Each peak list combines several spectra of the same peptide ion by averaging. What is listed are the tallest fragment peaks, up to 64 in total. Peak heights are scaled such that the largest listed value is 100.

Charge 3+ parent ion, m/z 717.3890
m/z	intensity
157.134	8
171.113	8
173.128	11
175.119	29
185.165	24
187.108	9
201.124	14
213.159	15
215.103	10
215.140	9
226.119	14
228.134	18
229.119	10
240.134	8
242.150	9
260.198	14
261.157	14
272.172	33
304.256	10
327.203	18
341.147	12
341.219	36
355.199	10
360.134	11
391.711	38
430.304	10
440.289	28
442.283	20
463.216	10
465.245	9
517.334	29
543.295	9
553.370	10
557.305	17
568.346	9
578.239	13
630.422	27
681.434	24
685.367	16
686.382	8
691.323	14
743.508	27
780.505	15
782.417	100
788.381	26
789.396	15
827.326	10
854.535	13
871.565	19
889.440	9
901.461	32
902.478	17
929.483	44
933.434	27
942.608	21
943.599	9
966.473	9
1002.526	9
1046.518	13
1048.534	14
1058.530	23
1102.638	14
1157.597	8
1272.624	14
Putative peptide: TDLKGTGDLFC(+57.02)AQLISGLLK
Match confidence: near certain, 99%
Other possibilities: nothing close
Molecular formula: C95H160N24O30S; Share of listed intensity explained: 29%; Bonds covered: 12 of 19; Protein: Pyridoxine/pyridoxal/pyridoxamine kinase (pdxK, P40191); Position in protein: 226-245; Organism: Escherichia coli
Annotation:
901.46,b_9+
517.33,y_5+
630.42,y_6+
743.51,y_7+
788.38,b_8+
942.61,y_9+
871.57,y_8+
902.48,y_17-NH3++
789.40,b_8+ iso1
1102.64,y_10+
260.20,y_2+
1048.53,b_10+
854.54,y_8-NH3+
360.13,internal-C(+57.02)AQ
430.30,y_4+
1002.53,b_19++
889.44,b_17++
543.30,y_10-NH3++
943.60,y_9+ iso1

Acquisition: The sample analysed here came from Escherichia coli. The fragmentation method was HCD.